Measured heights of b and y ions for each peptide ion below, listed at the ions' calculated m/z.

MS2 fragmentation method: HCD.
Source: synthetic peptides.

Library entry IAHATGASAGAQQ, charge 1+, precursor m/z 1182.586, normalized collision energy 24
275.135 2 y(2)
322.187 7 b(3)
393.224 9 b(4)
403.194 4 y(4)
474.231 3 y(5)
494.272 17 b(5)
551.294 10 b(6)
561.263 8 y(6)
622.331 50 b(7)
632.300 4 y(7)
689.321 17 y(8)
709.363 35 b(8)
780.400 43 b(9)
790.369 29 y(9)
837.421 25 b(10)
861.406 24 y(10)
908.458 71 b(11)
998.465 61 y(11)
1036.517 100 b(12)
1069.502 5 y(12)

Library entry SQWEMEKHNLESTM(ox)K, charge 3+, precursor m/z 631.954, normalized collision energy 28
147.113 4 y(1)
216.098 52 b(2)
294.148 3 y(2)
402.177 5 b(3)
482.228 5 y(4)
488.232 6 y(8)²⁺
531.220 3 b(4)
552.279 5 y(9)²⁺
585.753 5 b(9)²⁺
611.271 13 y(5)
616.801 4 y(10)²⁺
642.296 3 b(10)²⁺
682.321 19 y(11)²⁺
706.817 2 b(11)²⁺
724.355 4 y(6)
746.842 28 y(12)²⁺
838.398 6 y(7)
839.882 100 y(13)²⁺
975.456 5 y(8)
1103.551 2 y(9)

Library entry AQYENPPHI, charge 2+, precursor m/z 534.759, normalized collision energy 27
200.103 59 b(2)
269.161 6 y(2)
363.166 7 b(3)
366.214 7 y(3)
435.211 3 y(7)²⁺
463.266 65 y(4)
492.209 3 b(4)
499.241 3 y(8)²⁺
577.309 20 y(5)
606.252 2 b(5)
706.352 16 y(6)
869.415 100 y(7)

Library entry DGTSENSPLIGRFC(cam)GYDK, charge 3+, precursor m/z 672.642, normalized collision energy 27
147.113 9 y(1)
173.056 9 b(2)
262.140 6 y(2)
274.103 21 b(3)
361.135 2 b(4)
482.225 3 y(4)
490.178 2 b(5)
501.727 15 y(8)²⁺
558.269 6 y(9)²⁺
604.221 1 b(6)
614.811 2 y(10)²⁺
642.255 2 y(5)
663.337 54 y(11)²⁺
691.253 1 b(7)
706.853 38 y(12)²⁺
763.875 78 y(13)²⁺
789.324 1 y(6)
828.396 56 y(14)²⁺
871.912 100 y(15)²⁺
922.436 8 y(16)²⁺
1002.446 6 y(8)
1115.530 2 y(9)
1325.667 4 y(11)

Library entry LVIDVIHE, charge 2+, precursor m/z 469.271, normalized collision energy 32
213.160 33 b(2)
285.119 100 y(2)
398.203 20 y(3)
441.271 3 b(4)
497.272 13 y(4)
612.299 28 y(5)
725.383 55 y(6)
824.451 9 y(7)

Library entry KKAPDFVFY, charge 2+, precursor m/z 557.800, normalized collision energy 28
182.081 63 y(1)
257.197 6 b(2)
328.234 10 b(3)
329.150 100 y(2)
344.195 3 b(6)²⁺
393.729 17 b(7)²⁺
428.218 1 y(3)
467.263 21 b(8)²⁺
540.314 5 b(5)
687.382 16 b(6)
786.451 90 b(7)
858.403 3 y(7)
933.519 23 b(8)
986.498 3 y(8)

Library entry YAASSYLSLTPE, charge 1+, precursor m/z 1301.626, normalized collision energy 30
235.108 45 b(2)
245.113 100 y(2)
306.145 44 b(3)
393.177 36 b(4)
480.209 36 b(5)
643.272 45 b(6)
756.356 38 b(7)
843.388 27 b(8)
1057.520 16 b(10)

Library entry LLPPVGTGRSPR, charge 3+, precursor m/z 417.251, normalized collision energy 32
175.119 2 y(1)
227.175 4 b(2)
272.172 1 y(2)
359.204 1 y(3)
365.701 6 y(7)²⁺
415.236 11 y(8)²⁺
463.762 100 y(9)²⁺
512.288 66 y(10)²⁺
730.395 2 y(7)
926.517 2 y(9)